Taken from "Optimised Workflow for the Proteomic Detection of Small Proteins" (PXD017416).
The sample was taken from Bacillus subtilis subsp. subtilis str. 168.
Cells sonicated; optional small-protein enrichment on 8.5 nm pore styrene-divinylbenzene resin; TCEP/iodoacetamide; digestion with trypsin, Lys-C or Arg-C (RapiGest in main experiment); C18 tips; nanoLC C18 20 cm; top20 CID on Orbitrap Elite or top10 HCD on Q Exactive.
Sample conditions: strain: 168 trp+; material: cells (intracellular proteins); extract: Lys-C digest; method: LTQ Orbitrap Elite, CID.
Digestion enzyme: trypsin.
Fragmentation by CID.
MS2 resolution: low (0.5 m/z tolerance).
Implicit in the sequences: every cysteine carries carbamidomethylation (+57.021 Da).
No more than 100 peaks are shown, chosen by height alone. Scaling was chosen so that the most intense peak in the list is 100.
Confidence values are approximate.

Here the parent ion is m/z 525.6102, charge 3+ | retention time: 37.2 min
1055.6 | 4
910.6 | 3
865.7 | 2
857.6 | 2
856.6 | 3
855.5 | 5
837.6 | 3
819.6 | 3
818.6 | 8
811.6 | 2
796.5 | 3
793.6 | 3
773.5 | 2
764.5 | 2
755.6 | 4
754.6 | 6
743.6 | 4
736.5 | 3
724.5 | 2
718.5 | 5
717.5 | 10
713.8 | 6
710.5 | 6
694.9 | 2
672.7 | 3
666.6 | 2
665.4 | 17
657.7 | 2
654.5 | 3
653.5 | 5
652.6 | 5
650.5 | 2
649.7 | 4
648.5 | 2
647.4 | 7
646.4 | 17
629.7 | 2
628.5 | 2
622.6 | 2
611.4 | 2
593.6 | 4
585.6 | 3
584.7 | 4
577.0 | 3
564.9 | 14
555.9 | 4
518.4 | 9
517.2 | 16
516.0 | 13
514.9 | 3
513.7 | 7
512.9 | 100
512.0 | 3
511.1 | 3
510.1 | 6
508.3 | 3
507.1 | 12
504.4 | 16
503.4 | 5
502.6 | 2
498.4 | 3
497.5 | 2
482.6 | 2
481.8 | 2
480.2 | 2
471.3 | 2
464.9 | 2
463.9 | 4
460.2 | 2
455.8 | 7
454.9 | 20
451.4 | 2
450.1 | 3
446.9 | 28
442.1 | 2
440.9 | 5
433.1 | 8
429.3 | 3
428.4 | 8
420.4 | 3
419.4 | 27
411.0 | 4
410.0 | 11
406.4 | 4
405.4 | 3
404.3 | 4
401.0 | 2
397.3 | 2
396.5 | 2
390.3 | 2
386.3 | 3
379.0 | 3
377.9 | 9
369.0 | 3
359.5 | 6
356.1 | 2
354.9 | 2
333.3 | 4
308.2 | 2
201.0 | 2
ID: RPDQ(deam)LVTVFAGQDK (prob. 0.95)
Modifications: deamidation on Q4; Chemical formula: C69H111N19O23; Precursor error: -0.8 ppm; Matched intensity: 13%; Neutral mass: 1573.809 Da; Stretches of unproven order: R1-Q4, F9-A10, Q12-K14
Fragment matches: y3 (390.3) | b8-18(2+) (446.9) | b4 (498.4) | b10(2+) (564.9) | b5 (611.4) | y6 (665.4) | b6 (710.5) | y7 (764.5) | b7 (811.6) | b8 (910.6)